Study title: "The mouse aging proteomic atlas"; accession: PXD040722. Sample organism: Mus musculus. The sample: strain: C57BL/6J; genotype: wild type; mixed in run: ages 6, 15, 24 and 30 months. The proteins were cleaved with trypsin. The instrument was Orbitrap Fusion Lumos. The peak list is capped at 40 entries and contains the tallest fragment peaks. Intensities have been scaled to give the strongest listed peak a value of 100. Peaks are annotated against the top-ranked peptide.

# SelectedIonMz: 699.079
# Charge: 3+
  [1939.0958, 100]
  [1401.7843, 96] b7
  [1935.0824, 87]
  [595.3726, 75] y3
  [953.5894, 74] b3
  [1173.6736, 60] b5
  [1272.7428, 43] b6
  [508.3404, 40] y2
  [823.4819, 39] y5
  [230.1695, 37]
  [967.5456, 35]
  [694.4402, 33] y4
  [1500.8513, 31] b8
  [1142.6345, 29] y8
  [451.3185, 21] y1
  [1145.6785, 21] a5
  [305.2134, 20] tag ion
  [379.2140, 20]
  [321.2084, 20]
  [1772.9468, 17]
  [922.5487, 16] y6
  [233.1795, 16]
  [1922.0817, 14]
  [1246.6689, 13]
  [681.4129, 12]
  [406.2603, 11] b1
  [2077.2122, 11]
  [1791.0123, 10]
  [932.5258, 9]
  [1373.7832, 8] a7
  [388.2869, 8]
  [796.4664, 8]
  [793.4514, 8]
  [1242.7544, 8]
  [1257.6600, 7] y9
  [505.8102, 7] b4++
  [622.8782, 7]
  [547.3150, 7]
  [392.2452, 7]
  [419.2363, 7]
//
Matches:
1) (tmtpro)-TK(tmtpro)DGYVEVSGK(tmtpro) (confident, 99%)
PTMs: a TMTpro tag on the N-terminus, a TMTpro tag on K2 and a TMTpro tag on K11 | Formula: C75[13C]21H158N16[15N]6O28 | Calculated monoisotopic mass: 2094.2143 Da | Matched intensity: 58% | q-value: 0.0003 | Order not shown by the fragments: none